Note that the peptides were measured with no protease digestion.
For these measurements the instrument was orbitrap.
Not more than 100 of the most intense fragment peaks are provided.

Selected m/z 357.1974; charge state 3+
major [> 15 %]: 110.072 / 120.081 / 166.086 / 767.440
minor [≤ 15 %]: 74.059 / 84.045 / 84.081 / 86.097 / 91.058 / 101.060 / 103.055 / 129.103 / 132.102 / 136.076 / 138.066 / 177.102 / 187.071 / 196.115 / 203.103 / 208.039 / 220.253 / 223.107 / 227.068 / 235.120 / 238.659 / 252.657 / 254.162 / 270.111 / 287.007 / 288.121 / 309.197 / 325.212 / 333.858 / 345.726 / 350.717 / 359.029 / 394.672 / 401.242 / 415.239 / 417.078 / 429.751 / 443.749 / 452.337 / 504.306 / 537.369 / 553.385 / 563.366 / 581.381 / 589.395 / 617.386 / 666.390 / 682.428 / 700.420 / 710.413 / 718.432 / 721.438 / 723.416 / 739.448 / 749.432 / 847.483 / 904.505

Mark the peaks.
120.081	imm. F
110.072	imm. H
166.086	y1
86.097	imm. L/I
718.432	b6
589.395	a5
84.045	imm. E-H2O
443.749	b8-H2O++
350.717	b6-H2O++
309.197	b5++
617.386	b5
700.420	b6-H2O
904.505	b8
223.107	y2
74.059	imm. T
847.483	b7
254.162	int PR
504.306	b4
415.239	b7-H2O++
252.657	b4++
581.381	int PRIIT
196.115	b3++
187.071	int EG
288.121	int TEG
235.120	b2
270.111	int TEG-H2O

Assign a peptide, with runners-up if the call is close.
HPRIITEGF, very strong

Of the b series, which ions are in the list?
b2, b3, b4, b5, b6, b7 and b8.

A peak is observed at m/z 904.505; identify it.
It is b8 at m/z 904.505: the first 8 residues (HPRIITEG), charge 1+.